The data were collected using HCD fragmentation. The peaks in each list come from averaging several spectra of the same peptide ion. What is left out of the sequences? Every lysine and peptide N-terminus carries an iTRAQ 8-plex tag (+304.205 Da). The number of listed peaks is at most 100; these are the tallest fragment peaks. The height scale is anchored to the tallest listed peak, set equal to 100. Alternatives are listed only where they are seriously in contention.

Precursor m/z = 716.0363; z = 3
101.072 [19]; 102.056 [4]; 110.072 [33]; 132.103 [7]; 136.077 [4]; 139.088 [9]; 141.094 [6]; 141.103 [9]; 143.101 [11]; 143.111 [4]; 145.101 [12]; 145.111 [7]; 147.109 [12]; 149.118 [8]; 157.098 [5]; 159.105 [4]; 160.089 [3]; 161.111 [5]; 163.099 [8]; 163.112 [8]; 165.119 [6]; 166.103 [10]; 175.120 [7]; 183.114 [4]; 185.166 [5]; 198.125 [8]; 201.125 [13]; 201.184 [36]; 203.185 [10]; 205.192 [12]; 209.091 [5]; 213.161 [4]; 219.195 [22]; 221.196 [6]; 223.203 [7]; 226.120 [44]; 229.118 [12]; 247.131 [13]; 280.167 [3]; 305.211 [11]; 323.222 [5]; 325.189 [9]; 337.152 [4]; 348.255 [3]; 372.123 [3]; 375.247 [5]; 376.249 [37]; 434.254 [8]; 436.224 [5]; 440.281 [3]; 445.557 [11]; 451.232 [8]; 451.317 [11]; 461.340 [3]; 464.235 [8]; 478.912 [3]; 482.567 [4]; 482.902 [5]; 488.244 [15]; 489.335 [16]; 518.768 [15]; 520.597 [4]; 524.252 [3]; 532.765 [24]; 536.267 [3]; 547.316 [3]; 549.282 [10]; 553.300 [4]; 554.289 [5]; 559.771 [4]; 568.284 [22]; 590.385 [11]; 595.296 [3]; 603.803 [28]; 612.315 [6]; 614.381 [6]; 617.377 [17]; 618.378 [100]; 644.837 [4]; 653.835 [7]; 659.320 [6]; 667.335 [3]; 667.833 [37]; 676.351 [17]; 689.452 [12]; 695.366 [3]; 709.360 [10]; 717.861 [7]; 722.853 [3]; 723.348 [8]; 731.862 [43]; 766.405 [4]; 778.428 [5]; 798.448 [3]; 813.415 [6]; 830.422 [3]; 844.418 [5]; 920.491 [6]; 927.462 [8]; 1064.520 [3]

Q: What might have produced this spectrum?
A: AGNEHNHAAQQPQVLDI (0.99)

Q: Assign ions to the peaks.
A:
101.072 → immonium Q
102.056 → immonium E
110.072 → immonium H
132.103 → y1
229.118 → y2-H2O
247.131 → y2
305.211 → cleaved tag
325.189 → internal-PQV
348.255 → a1
376.249 → b1
464.235 → b6++
524.252 → b7-NH3++
532.765 → b7++
547.316 → b3
553.300 → internal-PQVLD
559.771 → b8-NH3++
568.284 → b8++
595.296 → b9-NH3++
603.803 → b9++
667.833 → b10++
722.853 → b11-H2O++
723.348 → b11-NH3++
731.862 → b11++
813.415 → b5
844.418 → b13++
927.462 → b6
1064.520 → b7

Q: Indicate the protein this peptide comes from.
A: Large ribosomal subunit protein uL13 (rplM, P0AA10), residues 126 to 142.

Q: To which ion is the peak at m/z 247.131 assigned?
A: The ion y2 accounts for m/z 247.131: the last 2 residues (DI), charge 1+.